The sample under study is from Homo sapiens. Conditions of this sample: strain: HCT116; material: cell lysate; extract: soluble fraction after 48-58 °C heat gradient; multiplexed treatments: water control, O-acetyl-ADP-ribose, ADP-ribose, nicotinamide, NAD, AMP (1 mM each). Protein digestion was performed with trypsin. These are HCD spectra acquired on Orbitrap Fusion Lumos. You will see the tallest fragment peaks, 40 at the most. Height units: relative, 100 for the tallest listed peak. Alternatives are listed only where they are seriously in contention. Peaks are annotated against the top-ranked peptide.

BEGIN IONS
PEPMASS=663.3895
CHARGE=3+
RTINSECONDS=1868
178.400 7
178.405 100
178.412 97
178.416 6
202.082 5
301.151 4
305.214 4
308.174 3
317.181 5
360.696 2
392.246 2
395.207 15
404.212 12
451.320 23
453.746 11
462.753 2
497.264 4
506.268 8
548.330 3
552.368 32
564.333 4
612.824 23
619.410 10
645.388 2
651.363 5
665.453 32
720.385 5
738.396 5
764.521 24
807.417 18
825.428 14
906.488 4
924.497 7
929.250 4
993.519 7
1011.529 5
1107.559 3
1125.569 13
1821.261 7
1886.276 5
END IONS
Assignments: y1 (451.32), y2 (552.37), y3 (665.45), y4 (764.52), b1 (392.25), b3 (564.33), b4 (651.36), b5 (738.40), b6 (825.43), b7 (924.50), b8 (1011.53), b9 (1125.57), b5-H2O (720.39), b6-H2O (807.42), b7-H2O (906.49), b8-H2O (993.52), b9-H2O (1107.56), internal VSN (301.15), cleaved tag (305.21)
Peptide candidates:
1. (tmtpro)-SATSSSVSNVVITK(tmtpro) [very strong, 99%]
Formula: C73[13C]14H152N18[15N]4O29; Precursor mass error: +1.0 ppm; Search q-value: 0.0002; Stretches of unproven order: A2-T3